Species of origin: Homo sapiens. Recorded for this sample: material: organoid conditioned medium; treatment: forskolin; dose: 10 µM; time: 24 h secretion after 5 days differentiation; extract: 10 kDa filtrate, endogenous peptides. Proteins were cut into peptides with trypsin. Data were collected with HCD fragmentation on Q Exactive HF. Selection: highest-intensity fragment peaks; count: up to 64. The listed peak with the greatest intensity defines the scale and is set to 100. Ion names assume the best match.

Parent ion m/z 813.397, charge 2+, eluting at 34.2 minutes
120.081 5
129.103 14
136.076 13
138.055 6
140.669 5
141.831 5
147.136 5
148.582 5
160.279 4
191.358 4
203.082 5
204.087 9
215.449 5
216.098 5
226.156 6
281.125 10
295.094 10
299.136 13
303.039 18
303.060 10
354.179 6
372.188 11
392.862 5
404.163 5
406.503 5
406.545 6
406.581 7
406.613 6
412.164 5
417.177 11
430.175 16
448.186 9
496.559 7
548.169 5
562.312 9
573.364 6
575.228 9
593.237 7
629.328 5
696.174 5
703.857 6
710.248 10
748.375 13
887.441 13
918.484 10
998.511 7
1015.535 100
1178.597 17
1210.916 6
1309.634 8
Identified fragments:
ion	m/z
y4	562.312
y6 +AD	748.375
y8 +GI	918.484
y9 +P	1015.535
y10 +Y	1178.597
y11 +M	1309.634
b3 +GGT	216.098
b5 +TM	448.186
y1-18	129.103
y9-17	998.511
b4-18	299.136
b5-18	430.175
b6-18	593.237
immonium Y	136.076
Peptide call: GGTTMYPGIADRMQK, almost certain, 99%
Calculated mass: 1624.7701 Da
Backbone bonds with an ion: 7 of 14
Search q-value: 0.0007
Peptide ends: one end was not made by the enzyme
Order taken from the database: G1-T3, G8-I9, A10-D11, R12-K15